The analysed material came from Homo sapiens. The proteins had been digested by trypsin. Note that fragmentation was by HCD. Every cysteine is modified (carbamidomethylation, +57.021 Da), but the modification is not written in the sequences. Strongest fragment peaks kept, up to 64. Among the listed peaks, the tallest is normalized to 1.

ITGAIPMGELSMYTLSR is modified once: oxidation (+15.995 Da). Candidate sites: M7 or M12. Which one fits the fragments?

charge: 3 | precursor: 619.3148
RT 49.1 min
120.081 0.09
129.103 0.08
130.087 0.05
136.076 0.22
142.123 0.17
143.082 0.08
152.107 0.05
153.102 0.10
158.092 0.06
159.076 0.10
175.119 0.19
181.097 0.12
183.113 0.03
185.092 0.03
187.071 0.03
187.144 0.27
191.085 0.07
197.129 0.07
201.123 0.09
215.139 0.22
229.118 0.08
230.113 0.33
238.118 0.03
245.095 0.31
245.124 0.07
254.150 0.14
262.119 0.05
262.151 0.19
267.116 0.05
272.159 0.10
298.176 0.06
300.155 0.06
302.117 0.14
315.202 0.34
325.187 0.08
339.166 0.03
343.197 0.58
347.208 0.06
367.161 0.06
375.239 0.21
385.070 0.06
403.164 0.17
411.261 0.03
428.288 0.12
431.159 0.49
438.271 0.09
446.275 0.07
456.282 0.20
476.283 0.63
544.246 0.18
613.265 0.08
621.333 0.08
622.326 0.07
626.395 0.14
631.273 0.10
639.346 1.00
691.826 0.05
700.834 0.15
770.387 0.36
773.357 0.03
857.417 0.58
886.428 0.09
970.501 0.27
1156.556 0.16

For y(6)+ at 770.387, y(7)+ at 857.417 and y(8)+ at 970.501, M7 gives a match and placement on M12 gives none. Site assignment: M7 (ITGAIPM[Oxidation]GELSMYTLSR).

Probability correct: 99%
Identified fragments: imm(Y) at 136.076 | y(1)-NH3+ at 158.092 | internal TG at 159.076 | y(1)+ at 175.119 | internal LS-H2O at 183.113 | internal GE at 187.071 | a(2)+ at 187.144 | b(2)-H2O+ at 197.129 | internal LS at 201.123 | b(2)+ at 215.139 | internal TGA at 230.113 | internal PM[Oxidation] at 245.095 | y(2)-NH3+ at 245.124 | b(3)-H2O+ at 254.150 | y(2)+ at 262.151 | b(3)+ at 272.159 | internal GEL at 300.155 | internal PM[Oxidation]G at 302.117 | a(4)+ at 315.202 | b(4)-H2O+ at 325.187 | b(4)+ at 343.197 | y(3)+ at 375.239 | a(5)+ at 428.288 | internal PM[Oxidation]GE at 431.159 | b(5)-H2O+ at 438.271 | b(5)+ at 456.282 | y(4)+ at 476.283 | internal PM[Oxidation]GEL at 544.246 | y(5)-H2O+ at 621.333 | internal PM[Oxidation]GELS at 631.273 | y(5)+ at 639.346 | y(12)-H2O++ at 691.826 | y(12)++ at 700.834 | y(6)+ at 770.387 | y(7)+ at 857.417 | b(9)+ at 886.428 | y(8)+ at 970.501 | y(10)+ at 1156.556